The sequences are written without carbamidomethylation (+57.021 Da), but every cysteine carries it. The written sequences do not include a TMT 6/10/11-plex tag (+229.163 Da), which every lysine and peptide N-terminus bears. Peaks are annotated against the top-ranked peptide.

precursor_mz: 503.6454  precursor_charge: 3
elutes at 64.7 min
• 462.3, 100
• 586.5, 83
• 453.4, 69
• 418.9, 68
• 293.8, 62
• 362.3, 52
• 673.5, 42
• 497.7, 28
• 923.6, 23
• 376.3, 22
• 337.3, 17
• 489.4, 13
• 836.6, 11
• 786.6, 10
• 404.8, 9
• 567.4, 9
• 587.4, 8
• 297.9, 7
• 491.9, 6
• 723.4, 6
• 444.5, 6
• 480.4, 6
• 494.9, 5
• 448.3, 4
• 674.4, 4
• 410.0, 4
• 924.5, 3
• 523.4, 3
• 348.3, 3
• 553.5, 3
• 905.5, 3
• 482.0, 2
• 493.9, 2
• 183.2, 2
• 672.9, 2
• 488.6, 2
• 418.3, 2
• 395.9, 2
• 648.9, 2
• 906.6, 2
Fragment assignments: y(1) +K at 376.3; y(2) +L at 489.4; y(3) +P at 586.5; y(3) 2+ at 293.8; y(4) +S at 673.5; y(4) 2+ at 337.3; y(5) +L at 786.6; b(2) +IH at 480.4; b(3) 2+ +N at 297.9; b(4) +E at 723.4; b(4) 2+ at 362.3; b(5) +L at 836.6; b(5) 2+ at 418.9; b(6) +S at 923.6; b(8) 2+ +PL at 567.4; b(6)-H2O at 905.5; b(6)-H2O 2+ at 453.4; b(6) 2+ or b(2)-H2O at 462.3; precursor-H2O 3+ at 497.7; y(3) isotope at 587.4; y(4) isotope at 674.4; b(6) isotope at 924.5
Best match: IHNELSPLK - 99%
Modifications: only the fixed ones; Chemical formula: C63[13C]8H119N15[15N]2O18; Calculated mass: 1507.9128 Da; Intensity explained: 91%; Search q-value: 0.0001; From protein: Phosphatidylinositol 4-kinase alpha (PI4KA, P42356); Protein positions: 424-432; Species: Homo sapiens; Measured neutral mass: 1507.914 Da

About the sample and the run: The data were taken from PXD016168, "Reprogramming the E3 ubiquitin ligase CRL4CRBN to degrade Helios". Species: Homo sapiens. Conditions of this sample: run type: fraction series; strain: Jurkat; material: cells; health: T-cell acute lymphoblastic leukemia cell line; time: 4 hours; tmt channels: vehicle (DMSO) x3, ALV1 1 µM, ALV2 1 µM; fraction: 21. Enzyme: trypsin. The instrument was Orbitrap Fusion Lumos, and the fragmentation method was CID. MS2 resolution: low (0.5 m/z tolerance).